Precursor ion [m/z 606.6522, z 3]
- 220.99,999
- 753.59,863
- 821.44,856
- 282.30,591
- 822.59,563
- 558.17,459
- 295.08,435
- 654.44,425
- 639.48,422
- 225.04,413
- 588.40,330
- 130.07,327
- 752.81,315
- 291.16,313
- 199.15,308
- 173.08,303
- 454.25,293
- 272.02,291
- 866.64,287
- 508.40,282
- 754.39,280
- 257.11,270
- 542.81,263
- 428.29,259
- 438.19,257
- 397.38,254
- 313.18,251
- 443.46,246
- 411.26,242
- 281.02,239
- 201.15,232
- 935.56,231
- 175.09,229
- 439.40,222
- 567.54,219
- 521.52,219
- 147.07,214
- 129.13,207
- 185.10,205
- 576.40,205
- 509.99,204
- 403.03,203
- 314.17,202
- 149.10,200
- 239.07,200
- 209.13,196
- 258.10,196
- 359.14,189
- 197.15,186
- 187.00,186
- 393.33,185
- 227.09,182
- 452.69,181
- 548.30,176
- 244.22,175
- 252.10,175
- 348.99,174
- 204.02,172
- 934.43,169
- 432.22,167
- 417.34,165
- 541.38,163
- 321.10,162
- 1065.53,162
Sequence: RSS(ph)DIISLLVSIYGSK [likely, 75%] or RS(ph)SDIISLLVSIYGSK [unlikely, 20%]
Protein's organism: Mus musculus
Marked peaks for the leading candidate: 753.59 [y7], 821.44 [b7-H2O], 822.59 [b7-H2O isotope], 654.44 [y6], 639.48 [b5], 291.16 [y3], 454.25 [y4], 866.64 [y8], 754.39 [y7 isotope], 313.18 [b3-H3PO4], 411.26 [b3], 567.54 [y5], 147.07 [y1], 129.13 [y1-H2O or a1], 393.33 [b3-H2O], 244.22 [b2], 541.38 [b5-H3PO4], 1065.53 [b9]

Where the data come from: Sample source (organism): Mus musculus. Spectra from Orbitrap Fusion Lumos. Expect fragment mass errors of up to 0.5 m/z.